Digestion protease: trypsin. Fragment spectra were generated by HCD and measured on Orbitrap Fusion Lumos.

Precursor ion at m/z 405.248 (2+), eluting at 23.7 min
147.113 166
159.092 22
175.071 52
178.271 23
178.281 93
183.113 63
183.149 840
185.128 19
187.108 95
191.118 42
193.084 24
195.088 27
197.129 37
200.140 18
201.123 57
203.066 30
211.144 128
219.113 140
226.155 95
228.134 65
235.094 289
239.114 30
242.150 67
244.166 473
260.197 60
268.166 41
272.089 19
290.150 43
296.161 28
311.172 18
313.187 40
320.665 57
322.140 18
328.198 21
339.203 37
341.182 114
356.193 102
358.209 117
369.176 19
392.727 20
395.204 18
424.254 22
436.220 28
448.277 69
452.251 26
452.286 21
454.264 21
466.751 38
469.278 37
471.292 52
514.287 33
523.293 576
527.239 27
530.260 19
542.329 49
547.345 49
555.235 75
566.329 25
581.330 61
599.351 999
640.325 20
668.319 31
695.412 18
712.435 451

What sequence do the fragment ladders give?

Neutral precursor mass: 808.481 Da, from m/z 405.248 at charge 2+.

From a start of water plus a proton (19.018), the y ions read from the C-terminal end:
y1 147.113: +128.095 = K
y2 244.166: +97.053 = P
y3 358.209: +114.043 = N
y4 471.292: +113.083 = L/I
y5 542.329: +71.037 = A
y6 599.351: +57.022 = G
y7 712.435: +113.084 = L/I
The last y ion falls 97.05 short of MH+, which corresponds to P

Stepping through the b ions from the N-terminus, beginning from a proton (1.007):
b2 211.144: +210.137 = a gap that fits L/I + P (order open)
b3 268.166: +57.022 = G
b4 339.203: +71.037 = A
b5 452.286: +113.083 = L/I
b6 566.329: +114.043 = N
What is left from the last b ion to MH+ less water: 225.15 = a gap that fits K + P (order open)

The matching peptide is PIGALNPK; 808.481 Da is its calculated mass. Telling L from I takes more than these masses.

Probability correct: 0.99
Fragment matches: 147.113 is y1, 244.166 is y2, 358.209 is y3, 471.292 is y4, 542.329 is y5, 599.351 is y6, 712.435 is y7, 211.144 is b2, 268.166 is b3, 339.203 is b4, 452.286 is b5, 566.329 is b6, 226.155 is y2-H2O, 341.182 is y3-NH3, 454.264 is y4-NH3, 695.412 is y7-NH3, 183.149 is a2, 185.128 is internal AL, 200.140 is internal LN-CO, 228.134 is internal LN, 242.150 is internal IGA, 356.193 is internal GALN